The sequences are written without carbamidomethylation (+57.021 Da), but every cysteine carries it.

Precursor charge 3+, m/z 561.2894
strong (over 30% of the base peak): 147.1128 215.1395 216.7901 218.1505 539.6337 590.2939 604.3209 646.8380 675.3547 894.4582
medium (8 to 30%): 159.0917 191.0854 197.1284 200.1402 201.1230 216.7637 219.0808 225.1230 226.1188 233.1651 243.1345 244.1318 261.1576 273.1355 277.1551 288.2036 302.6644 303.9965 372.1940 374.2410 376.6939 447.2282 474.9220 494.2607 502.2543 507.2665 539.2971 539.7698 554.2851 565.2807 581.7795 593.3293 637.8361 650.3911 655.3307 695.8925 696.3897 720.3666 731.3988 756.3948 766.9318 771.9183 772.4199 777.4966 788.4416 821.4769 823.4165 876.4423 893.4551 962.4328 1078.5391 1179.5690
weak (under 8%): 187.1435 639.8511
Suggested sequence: ELFLTGQHYVFEAK [99%]
Modified residues: none; Formula: C80H116N18O22; Calculated mass: 1680.8512 Da; Explained intensity: 37%; Protein: KIF-binding protein (KIFBP, Q3SYS9); Position in protein: 394-407; Neutral mass: 1680.846 Da; Residues the ladder does not order: E1-L2, G6-Q7, F11-E12
Matched peaks:
147.1128,y1
200.1402,y2-H2O
201.1230,y2-NH3
215.1395,a2
218.1505,y2
225.1230,b2-H2O
243.1345,b2
372.1940,b3-H2O
374.2410,LFL internal
447.2282,y7^2
494.2607,y4
502.2543,y8-H2O^2
539.7698,y9^2
581.7795,y10-NH3^2
590.2939,y10^2
593.3293,y5
637.8361,y11-H2O^2
646.8380,y11^2
720.3666,y12^2
756.3948,y6
893.4551,y7
1078.5391,y9
1179.5690,y10
Likely interfering peptide: TPVEEVPAAIAPFQGR, charge 3, m/z 561.30; its peaks: y4 507.2665, y5 604.3209, b6 655.3307, y6 675.3547, y7 788.4416, b8 823.4165, b9 894.4582

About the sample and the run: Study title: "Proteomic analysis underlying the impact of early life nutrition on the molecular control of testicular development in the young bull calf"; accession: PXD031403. Taxonomy: Bos taurus. Experimental condition: material: testes parenchyma. Digestion protease: trypsin. Fragmentation was carried out by HCD, with Q Exactive as the instrument.